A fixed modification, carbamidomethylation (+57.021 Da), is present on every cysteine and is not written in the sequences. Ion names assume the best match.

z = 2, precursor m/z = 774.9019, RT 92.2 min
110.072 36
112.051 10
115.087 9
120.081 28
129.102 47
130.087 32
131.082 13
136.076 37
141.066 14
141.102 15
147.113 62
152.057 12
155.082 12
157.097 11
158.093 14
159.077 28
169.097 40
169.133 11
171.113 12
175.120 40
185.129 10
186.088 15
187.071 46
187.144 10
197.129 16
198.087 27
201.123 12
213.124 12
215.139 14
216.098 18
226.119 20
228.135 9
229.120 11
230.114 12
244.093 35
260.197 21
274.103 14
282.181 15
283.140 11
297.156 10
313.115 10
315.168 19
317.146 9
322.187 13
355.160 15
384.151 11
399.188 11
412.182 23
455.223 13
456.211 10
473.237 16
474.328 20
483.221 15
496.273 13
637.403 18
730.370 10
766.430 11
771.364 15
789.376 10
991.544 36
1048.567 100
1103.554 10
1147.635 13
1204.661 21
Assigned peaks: 147.113 y_1+ +K, 260.197 y_2+ +I, 474.328 y_4+ +TL, 766.430 y_6+ +EY, 991.544 y_8+ +PQ, 496.273 y_8++, 1048.567 y_9+ +G, 1147.635 y_10+ +V, 1204.661 y_11+ +G, 159.077 b_2+ +AS, 216.098 b_3+ +G, 129.102 y_1-H2O+, 130.087 y_1-NH3+, 730.370 y_14-H2O++, 141.066 b_2-H2O+, 198.087 b_3-H2O+, 384.151 b_5-H2O+, 483.221 b_6-H2O+, 131.082 a_2+, 155.082 internal GP, 157.097 internal GV, 187.071 internal GE, 187.144 internal TL-CO, 197.129 internal TL-H2O, 215.139 internal TL, 226.119 internal PQ, 244.093 internal GEG, 274.103 internal SGE, 283.140 internal GPQ, 355.160 internal PQE, 412.182 internal GPQE, 136.076 imm. Y
Assignment: ASGEGVGPQEYTLIK
Probability correct: 99%
Competing matches: -
Calculated monoisotopic mass: 1547.7831 Da; Error: +3.9 ppm; Backbone bonds with an ion: 10 of 14; Protein match: Leucine--tRNA ligase (lars-1, Q09996); Protein's organism: Caenorhabditis elegans; Order not fixed by the main ion series: A1-S2, P8-Q9, E10-Y11, T12-L13

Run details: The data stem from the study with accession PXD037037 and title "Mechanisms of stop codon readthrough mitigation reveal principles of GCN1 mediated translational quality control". Species listed for the study: Caenorhabditis elegans and Homo sapiens. The protease used was trypsin. MS2 spectra: HCD, acquired on Q Exactive HF.